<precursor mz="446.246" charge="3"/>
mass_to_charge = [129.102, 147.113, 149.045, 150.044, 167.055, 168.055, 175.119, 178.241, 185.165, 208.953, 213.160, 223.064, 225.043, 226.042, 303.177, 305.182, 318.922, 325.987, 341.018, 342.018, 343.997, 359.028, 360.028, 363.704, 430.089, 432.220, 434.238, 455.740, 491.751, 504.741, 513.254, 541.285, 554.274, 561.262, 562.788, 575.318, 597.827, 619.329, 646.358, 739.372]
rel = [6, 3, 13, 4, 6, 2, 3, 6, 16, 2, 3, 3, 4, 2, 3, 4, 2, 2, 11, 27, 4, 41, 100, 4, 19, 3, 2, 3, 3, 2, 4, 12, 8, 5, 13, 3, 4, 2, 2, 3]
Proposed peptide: [+43.0058]-VIVDKYRDGTK [60%]; else VIVDK[+43.0058]YRDGTK [25%]
The fragments leave the site open.
Organism: Homo sapiens
Measured neutral mass: 1335.716 Da
Annotation for the leading candidate: 129.102 is y1-H2O | 147.113 is y1 | 305.182 is y3 | 434.238 is y7++ | 491.751 is y8++ | 541.285 is y9++ | 597.827 is y10++ | 739.372 is y6

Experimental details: The sample is from Homo sapiens. The sample: material: post mortem brain cortex. Digestion was done with trypsin. Spectra were recorded on Orbitrap Fusion Lumos using HCD fragmentation.